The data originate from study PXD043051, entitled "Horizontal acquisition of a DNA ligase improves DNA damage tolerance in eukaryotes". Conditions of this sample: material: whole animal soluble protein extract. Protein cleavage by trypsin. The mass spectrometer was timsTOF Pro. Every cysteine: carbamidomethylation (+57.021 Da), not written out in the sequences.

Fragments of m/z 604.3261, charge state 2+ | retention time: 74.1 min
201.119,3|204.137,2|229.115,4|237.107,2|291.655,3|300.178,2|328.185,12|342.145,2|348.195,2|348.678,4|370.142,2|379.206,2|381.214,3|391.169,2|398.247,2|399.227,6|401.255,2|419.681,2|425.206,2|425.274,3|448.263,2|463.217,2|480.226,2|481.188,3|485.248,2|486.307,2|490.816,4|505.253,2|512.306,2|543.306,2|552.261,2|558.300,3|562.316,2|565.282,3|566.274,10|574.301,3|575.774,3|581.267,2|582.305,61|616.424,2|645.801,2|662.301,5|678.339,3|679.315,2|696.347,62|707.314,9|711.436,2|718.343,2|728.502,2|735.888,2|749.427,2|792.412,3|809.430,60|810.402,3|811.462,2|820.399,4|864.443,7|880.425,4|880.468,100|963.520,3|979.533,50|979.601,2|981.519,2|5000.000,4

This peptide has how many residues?
10 residues in total.

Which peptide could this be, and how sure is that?
* DIVALNPFYR (99%)

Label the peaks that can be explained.
  485.248 y3
  582.305 y4
  696.347 y5
  348.678 y5^2+
  809.430 y6
  880.468 y7
  979.533 y8
  229.115 b2
  328.185 b3
  399.227 b4
  512.306 b5
  565.282 y4-NH3
  679.315 y5-NH3
  792.412 y6-NH3
  381.214 b4-H2O

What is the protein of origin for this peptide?
Lon protease homolog, mitochondrial (EDS130_LOCUS7451, A0A813WEE9, Adineta ricciae), residues 364 to 373 (shared; other genes: 6).

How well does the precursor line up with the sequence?
From the calculated m/z, 604.3271, an error of -1.7 ppm follows.

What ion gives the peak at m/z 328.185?
That's b3 at m/z 328.185, in other words the first 3 residues (DIV), charge 1+.

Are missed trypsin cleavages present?
Count: 0.